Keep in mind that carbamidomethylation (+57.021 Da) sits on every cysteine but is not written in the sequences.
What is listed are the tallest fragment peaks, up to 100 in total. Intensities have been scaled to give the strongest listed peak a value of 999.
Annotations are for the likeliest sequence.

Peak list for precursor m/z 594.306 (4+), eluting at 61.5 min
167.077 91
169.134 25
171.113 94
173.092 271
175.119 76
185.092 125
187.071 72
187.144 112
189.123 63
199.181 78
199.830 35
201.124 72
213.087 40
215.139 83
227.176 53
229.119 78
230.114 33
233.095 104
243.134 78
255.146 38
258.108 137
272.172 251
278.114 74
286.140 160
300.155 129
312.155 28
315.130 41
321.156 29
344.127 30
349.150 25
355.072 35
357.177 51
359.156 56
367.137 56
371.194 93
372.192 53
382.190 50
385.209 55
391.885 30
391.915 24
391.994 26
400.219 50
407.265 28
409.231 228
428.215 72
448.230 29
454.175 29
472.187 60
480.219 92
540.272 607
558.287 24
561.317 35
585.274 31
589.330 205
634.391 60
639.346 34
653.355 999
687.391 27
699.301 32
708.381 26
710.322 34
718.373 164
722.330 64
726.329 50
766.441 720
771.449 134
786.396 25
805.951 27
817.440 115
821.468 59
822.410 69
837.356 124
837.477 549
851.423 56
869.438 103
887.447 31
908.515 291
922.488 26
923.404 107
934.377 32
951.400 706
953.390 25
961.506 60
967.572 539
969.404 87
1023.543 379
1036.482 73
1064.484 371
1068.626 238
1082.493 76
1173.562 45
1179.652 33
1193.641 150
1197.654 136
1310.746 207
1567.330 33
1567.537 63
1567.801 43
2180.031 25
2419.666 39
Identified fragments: y1 +R at 175.119, y2 +P at 272.172, y3 +H at 409.231, y4 +M at 540.272, y5 +L at 653.355, y6 +I at 766.441, y7 +A at 837.477, y8 +A at 908.515, y9 +D at 1023.543, y11 +GL at 1193.641, b8 at 969.404, b9 +I at 1082.493, y2-NH3 at 255.146, b3-H2O at 344.127, b4-H2O at 472.187, b5-H2O at 585.274, b6-H2O at 722.330, b7-H2O at 837.356, b8-H2O at 951.400, b9-H2O at 1064.484, a2 at 233.095, GL internal at 171.113, DA internal at 187.071, IL-CO internal at 199.181, LD-CO internal at 201.124, IL internal at 227.176, LD internal at 229.119, TQ internal at 230.114, DAA internal at 258.108, GLD internal at 286.140, LDA internal at 300.155, GLDA internal at 357.177, HDN internal at 367.137, LDAA internal at 371.194, LMH internal at 382.190, VGLD internal at 385.209, LHDN internal at 480.219
Rank 1: EMTQLHDNIVGLDAAILMHPR
Reliability: firm, 99%
Modified residues: none; Elemental formula: C102H168N30O31S2; Theoretical neutral mass: 2373.1933 Da; Explained intensity: 61%; Bond coverage: 12 of 20; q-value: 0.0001; Precursor neutral mass: 2373.195 Da; Stretches of unproven order: E1-N8, G11-L12
Likely interfering peptide: TAADILETPVHNIFIK (3+), giving b2 at 173.092, b4 at 359.156, y3 at 407.265, y5 at 634.391, y6 at 771.449, y8 at 967.572, y9 at 1068.626, y11 at 1310.746

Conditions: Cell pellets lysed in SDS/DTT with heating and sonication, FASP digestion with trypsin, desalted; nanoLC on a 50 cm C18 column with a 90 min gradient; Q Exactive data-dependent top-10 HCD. Experimental condition: organism: Treponema phagedenis; material: cell pellet. Digestion of the proteins employed trypsin. Data were collected on Q Exactive.